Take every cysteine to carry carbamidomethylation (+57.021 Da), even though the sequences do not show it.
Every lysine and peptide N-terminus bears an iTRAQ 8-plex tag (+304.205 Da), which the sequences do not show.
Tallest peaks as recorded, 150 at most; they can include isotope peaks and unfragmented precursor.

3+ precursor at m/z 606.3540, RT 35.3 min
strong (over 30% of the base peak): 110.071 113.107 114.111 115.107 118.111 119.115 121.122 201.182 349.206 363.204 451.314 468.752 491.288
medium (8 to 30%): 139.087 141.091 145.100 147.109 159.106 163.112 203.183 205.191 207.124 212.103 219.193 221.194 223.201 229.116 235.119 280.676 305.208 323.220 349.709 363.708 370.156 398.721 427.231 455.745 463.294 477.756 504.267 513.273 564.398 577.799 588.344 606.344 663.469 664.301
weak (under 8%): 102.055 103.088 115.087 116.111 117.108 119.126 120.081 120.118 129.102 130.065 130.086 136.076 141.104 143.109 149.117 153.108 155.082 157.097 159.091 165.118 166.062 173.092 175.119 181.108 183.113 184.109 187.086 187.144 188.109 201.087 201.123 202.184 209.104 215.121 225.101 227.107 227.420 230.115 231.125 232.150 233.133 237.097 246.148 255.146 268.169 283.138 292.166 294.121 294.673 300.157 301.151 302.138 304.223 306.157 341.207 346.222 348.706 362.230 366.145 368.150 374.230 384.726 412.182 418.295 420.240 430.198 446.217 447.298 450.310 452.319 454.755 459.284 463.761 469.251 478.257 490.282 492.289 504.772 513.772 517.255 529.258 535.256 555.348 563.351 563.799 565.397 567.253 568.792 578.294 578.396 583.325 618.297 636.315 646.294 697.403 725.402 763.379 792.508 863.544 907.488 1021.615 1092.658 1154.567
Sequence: WPHAGTAEVIK, probability 99%
Modifications: only the fixed ones | Elemental formula: C70[13C]14H133N21[15N]2O21 | Explained intensity: 64% | Backbone bonds with an ion: 10 of 10
Identified fragments:
E immonium	102.055
H immonium	110.071
tag reporter	113.107
tag reporter	114.111
tag reporter	115.107
tag reporter	116.111
tag reporter	117.108
tag reporter	118.111
tag reporter	119.115
tag reporter	120.118
tag reporter	121.122
internal TA-18	155.082
W immonium	159.091
internal TA	173.092
internal HA-28	181.108
internal AE	201.087
internal EV-28	201.123
internal PH-28	207.124
internal HA	209.104
internal EV	229.116
internal PH	235.119
internal AGTA	301.151
tag ion	305.208
internal PHA	306.157
b3^2	363.204
b3^2 M+1	363.708
b4^2	398.721
b5^2	427.231
y1	451.314
y1 M+1	452.319
a1	463.294
b6-18^2	468.752
b6-18^2 M+1	469.251
b6^2	477.756
b6^2 M+1	478.257
b1	491.288
b1 M+1	492.289
b7-18^2	504.267
b7-18^2 M+1	504.772
b7^2	513.273
b7^2 M+1	513.772
internal PHAGTA	535.256
y2	564.398
y2 M+1	565.397
b8-18^2	568.792
b8^2	577.799
b2	588.344
y3	663.469
a3	697.403
b3	725.402
y4	792.508
y5	863.544
y7	1021.615
y8	1092.658

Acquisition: Taxonomy: Capra hircus. Experimental condition: strain: Anhui white goat; material: ovary; itraq mix: prepubertal and pubertal ovaries. Protein digestion was performed with trypsin. The experiment used Q Exactive HF as its mass spectrometer.